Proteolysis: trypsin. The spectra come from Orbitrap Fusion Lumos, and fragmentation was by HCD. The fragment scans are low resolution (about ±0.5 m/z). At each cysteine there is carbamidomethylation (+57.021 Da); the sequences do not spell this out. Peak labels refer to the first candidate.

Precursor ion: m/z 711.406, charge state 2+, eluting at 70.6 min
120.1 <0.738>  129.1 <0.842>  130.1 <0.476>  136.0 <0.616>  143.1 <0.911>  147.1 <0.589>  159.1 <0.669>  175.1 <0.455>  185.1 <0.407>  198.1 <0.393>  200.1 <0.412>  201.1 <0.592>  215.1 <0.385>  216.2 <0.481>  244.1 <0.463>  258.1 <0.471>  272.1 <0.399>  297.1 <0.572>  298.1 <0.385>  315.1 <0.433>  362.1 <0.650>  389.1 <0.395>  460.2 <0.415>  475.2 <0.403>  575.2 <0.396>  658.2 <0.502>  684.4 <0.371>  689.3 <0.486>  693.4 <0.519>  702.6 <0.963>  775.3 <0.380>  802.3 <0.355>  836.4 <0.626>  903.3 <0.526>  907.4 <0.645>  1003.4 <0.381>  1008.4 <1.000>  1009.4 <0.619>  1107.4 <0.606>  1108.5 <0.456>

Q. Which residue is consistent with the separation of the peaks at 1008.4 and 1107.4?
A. Gap: 99.0 | Match: valine (V) | Residue mass: 99.1

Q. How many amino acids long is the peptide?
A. 13 residues long.

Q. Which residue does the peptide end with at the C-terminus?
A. Lysine (K)

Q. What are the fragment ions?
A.
120.1,imm F
129.1,y1-H2O+
147.1,y1+
216.2,b2+
297.1,b3-H2O+
315.1,b3+
362.1,y3+
475.2,y4+
689.3,y6+
702.6,parent-H2O++
836.4,y7+
907.4,y8+
1008.4,y9+
1009.4,y9+ iso1
1107.4,y10+
1108.5,y10+ iso1

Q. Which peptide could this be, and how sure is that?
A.
* QSVVTAFTLISQK | near certain, 99%